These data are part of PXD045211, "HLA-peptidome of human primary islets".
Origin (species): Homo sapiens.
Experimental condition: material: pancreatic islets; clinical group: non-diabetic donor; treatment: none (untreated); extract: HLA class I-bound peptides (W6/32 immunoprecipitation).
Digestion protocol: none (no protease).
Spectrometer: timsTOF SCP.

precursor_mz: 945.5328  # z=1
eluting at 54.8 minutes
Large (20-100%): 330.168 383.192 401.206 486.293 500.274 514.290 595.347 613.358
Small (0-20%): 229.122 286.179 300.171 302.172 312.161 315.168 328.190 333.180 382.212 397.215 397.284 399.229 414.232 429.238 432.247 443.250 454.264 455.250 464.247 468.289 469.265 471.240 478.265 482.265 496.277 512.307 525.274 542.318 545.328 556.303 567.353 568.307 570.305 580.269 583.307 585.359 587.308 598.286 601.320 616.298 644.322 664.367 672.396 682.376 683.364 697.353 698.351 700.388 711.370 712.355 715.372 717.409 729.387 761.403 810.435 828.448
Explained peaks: 229.122 = internal DI | 286.179 = b3 | 312.161 = internal LTD-18 | 315.168 = y3-18 | 328.190 = internal DIV | 330.168 = internal LTD | 333.180 = y3 | 383.192 = b4-18 | 401.206 = b4 | 414.232 = y4-18 | 429.238 = internal TDIV | 432.247 = y4 | 443.250 = internal LTDI | 486.293 = a5 | 496.277 = b5-18 | 514.290 = b5 | 545.328 = y5 | 585.359 = a6 | 595.347 = b6-18 | 613.358 = b6 | 672.396 = a7 | 682.376 = b7-18 | 700.388 = b7 | 761.403 = y7 | 810.435 = b8-18 | 828.448 = b8
Putative IDs:
#1 ALTDIVSQV: 70%
#2 LSEALVSQV: 30%
Different peptides fit this precursor.
Measured neutral mass: 944.526 Da